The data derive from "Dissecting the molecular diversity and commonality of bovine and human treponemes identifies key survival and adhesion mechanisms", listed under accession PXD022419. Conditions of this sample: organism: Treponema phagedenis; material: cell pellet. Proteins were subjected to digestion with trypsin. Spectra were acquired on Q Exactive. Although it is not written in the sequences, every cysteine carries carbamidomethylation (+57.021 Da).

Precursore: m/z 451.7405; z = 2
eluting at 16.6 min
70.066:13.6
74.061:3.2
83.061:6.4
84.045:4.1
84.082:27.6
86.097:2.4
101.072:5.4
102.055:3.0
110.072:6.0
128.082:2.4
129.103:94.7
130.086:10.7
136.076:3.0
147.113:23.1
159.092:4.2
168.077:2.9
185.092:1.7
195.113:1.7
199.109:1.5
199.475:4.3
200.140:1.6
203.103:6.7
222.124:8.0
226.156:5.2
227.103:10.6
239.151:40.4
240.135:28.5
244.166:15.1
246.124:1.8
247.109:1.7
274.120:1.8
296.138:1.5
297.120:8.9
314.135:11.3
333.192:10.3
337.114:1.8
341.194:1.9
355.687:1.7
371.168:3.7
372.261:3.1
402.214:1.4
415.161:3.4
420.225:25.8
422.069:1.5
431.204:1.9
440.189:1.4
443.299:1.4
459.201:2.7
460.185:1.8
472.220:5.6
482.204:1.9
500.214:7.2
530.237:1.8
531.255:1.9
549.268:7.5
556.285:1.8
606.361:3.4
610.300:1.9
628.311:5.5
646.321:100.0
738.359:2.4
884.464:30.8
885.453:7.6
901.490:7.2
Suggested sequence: QKPESWK - 99%
Monoisotopic mass: 901.4658 Da; Error: +0.8 ppm; Matched intensity: 73%; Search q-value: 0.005; Observed mass: 901.466 Da
Marked peaks:
* 70.066 = imm(P)
* 84.045 = imm(E-H2O)
* 84.082 = imm(K-NH3)
* 101.072 = a1
* 102.055 = imm(E)
* 129.103 = y1-H2O
* 130.086 = y1-NH3
* 147.113 = y1
* 159.092 = imm(W)
* 199.109 = int PE-CO
* 226.156 = int KP
* 227.103 = int PE
* 239.151 = b2-H2O
* 240.135 = b2-NH3
* 246.124 = int SW-CO
* 274.120 = int SW
* 314.135 = int PES
* 333.192 = y2
* 402.214 = y3-H2O
* 420.225 = y3
* 500.214 = int PESW
* 531.255 = y4-H2O
* 549.268 = y4
* 628.311 = y5-H2O
* 646.321 = y5
* 738.359 = b6-H2O